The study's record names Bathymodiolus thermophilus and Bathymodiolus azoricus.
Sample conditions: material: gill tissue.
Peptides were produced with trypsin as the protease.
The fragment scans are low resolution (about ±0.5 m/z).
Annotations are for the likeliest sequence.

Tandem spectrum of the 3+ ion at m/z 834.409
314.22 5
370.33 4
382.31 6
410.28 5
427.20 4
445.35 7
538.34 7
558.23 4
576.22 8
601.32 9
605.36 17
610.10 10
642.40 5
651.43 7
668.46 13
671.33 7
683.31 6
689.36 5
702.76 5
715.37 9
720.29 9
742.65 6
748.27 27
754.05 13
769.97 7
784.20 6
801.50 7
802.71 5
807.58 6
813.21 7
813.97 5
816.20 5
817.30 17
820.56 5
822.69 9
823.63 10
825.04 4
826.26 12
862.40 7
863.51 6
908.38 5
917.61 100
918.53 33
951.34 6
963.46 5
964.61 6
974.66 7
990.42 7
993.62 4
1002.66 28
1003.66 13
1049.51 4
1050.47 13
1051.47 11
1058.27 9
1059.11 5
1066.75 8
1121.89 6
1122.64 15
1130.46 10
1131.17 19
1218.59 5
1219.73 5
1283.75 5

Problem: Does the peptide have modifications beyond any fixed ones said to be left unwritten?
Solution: Yes - oxidation on M12.

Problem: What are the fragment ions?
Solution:
917.61 → y17^2
1002.66 → y19^2
754.05 → y21^3
1050.47 → y9
668.46 → b6
1051.47 → y9 13C
1130.46 → y21^2
610.10 → y11^2
715.37 → y6
601.32 → y5
1066.75 → y20^2
862.40 → y7
651.43 → b6-NH3
538.34 → b5-NH3
683.31 → y12^2
964.61 → b9
820.56 → b16^2
963.46 → y8
1283.75 → b12
642.40 → b12^2
1218.59 → y11
370.33 → b3

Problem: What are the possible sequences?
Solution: LQQQGIPAKGDM(ox)PASTFNPEAER
Conf.: confident

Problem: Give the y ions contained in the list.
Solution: y5, y6, y7, y8, y9, y11, y12, y17, y19, y20 and y21.

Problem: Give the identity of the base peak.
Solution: The ion at m/z 917.61 is y17^2, corresponding to the last 17 residues (PAKGDMPASTFNPEAER), charge 2+.